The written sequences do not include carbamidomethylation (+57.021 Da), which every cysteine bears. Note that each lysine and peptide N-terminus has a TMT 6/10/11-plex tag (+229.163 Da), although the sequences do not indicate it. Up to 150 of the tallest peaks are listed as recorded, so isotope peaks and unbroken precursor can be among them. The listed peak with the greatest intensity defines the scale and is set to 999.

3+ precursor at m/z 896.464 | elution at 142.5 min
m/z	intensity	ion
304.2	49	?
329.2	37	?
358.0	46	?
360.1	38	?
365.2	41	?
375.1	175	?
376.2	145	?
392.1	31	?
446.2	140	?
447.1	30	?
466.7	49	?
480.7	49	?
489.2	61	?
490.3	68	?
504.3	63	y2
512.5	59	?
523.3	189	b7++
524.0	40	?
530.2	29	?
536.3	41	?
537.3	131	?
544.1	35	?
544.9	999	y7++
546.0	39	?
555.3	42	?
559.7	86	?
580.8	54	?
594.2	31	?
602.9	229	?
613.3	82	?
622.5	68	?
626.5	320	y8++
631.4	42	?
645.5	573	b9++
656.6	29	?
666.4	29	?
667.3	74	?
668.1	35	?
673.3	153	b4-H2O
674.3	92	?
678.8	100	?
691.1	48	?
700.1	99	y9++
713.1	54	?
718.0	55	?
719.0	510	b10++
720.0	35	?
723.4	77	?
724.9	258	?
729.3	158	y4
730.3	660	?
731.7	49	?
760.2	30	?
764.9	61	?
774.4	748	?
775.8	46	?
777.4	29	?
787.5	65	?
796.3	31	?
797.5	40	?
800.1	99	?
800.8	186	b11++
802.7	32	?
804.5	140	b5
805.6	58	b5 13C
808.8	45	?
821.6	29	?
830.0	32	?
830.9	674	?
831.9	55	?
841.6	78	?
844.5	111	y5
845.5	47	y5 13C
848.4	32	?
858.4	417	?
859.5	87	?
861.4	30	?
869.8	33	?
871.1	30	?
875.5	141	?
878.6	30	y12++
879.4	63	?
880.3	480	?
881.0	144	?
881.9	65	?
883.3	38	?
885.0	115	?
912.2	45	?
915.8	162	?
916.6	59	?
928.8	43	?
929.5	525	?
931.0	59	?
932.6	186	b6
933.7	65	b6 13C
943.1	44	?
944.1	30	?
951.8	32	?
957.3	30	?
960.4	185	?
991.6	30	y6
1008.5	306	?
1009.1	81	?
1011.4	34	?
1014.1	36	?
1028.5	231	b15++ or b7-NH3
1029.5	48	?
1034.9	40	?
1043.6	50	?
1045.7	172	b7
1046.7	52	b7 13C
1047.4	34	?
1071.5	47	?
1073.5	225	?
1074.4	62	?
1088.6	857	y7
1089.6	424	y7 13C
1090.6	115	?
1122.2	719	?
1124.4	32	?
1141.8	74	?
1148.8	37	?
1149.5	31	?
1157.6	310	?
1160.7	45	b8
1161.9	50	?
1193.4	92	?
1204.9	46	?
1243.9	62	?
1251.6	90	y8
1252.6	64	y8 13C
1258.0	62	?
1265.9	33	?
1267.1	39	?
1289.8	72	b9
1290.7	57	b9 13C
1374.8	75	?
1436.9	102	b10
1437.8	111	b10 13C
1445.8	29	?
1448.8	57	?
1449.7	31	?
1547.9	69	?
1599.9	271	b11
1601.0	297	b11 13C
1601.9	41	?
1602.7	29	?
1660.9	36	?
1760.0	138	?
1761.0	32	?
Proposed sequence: SLNFIQIDEFYPM(ox)DPQQK - 0.99
Mods: oxidation on M13; Calculated monoisotopic mass: 2686.3718 Da; Explained intensity: 37%; Bonds covered: 11 of 17; Protein match: Glucosamine-6-phosphate deaminase (PAPYR_5649, A0ABQ8UHG3); Protein positions: 102-119; Organism: Paratrimastix pyriformis; Measured neutral mass: 2686.370 Da

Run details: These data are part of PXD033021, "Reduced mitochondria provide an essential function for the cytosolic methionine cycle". Species sampled: Paratrimastix pyriformis. The sample: material: cells; tmt channels: differential centrifugation subcellular fractions (LOPIT). Digestion enzyme: trypsin. Spectra from Orbitrap Fusion, fragmentation method CID. Fragment m/z values are accurate only to about 0.5.